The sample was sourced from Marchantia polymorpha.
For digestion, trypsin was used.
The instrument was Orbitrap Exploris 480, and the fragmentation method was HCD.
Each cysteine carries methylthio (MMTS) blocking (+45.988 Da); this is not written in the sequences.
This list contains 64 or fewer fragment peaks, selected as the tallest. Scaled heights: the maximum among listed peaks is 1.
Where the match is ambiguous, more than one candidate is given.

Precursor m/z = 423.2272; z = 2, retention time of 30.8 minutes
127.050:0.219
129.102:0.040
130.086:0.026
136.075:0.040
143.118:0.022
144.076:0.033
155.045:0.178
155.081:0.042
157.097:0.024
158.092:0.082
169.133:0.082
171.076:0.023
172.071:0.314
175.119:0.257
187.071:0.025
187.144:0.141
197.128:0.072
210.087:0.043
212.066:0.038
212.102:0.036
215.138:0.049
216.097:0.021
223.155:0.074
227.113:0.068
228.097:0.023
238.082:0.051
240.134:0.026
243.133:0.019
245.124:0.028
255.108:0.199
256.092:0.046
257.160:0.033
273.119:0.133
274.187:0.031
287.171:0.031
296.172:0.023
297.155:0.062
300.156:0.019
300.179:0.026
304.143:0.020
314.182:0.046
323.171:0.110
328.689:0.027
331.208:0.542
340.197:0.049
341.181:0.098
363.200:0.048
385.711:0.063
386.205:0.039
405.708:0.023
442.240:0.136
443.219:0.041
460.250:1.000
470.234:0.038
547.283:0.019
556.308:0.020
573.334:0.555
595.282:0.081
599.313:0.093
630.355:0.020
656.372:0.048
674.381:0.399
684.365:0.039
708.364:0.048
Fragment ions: y1 175.12, y2 274.19, y3 331.21, y4 460.25, y5 573.33, y5^2 287.17, y6 674.38, b2 172.07, b3 273.12, b4 386.21, y1-NH3 158.09, y2-NH3 257.16, y3-NH3 314.18, y4-H2O 442.24, y4-NH3 443.22, y5-NH3 556.31, y6-H2O 656.37, y6-H2O^2 328.69, y7-H2O^2 385.71, b2-NH3 155.05, b3-H2O 255.11, b3-NH3 256.09, a2 144.08, a3 245.12, GV-CO internal 129.10, GV internal 157.10, EG internal 187.07, TL-CO internal 187.14, TL-H2O internal 197.13, TL internal 215.14, NT internal 216.10, LE internal 243.13, LEG internal 300.16
Top candidate: GNTLEGVR (0.99)
Mods: none
Chemical formula: C34H60N12O13
Monoisotopic mass: 844.4403 Da
Bonds covered: 6 of 7
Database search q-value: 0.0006
Residues whose order the peaks leave open: G1-N2